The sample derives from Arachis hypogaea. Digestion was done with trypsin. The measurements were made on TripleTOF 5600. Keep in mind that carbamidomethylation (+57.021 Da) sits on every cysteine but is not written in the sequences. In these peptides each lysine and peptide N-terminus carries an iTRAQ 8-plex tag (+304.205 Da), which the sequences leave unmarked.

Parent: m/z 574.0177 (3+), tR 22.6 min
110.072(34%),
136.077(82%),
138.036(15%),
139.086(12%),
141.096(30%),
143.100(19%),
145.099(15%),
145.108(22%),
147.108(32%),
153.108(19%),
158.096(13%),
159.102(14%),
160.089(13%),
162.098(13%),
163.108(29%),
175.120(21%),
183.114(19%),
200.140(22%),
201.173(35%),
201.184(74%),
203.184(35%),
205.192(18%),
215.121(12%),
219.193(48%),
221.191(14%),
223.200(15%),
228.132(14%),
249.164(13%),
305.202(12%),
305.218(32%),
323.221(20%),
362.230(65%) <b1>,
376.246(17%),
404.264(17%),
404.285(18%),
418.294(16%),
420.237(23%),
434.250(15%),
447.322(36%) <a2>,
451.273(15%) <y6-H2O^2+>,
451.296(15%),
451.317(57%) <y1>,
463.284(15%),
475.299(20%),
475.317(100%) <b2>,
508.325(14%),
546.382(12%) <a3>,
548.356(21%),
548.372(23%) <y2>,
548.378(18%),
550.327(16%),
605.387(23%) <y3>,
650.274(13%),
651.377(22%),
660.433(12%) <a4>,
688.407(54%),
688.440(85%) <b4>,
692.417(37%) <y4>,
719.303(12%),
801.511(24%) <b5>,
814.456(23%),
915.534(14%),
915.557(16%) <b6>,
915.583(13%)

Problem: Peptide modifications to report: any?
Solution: Negative.

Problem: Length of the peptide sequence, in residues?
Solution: Its length is 11 residues.

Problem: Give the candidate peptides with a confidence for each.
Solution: GLVNLNISGPK
Conf.: probable, 90%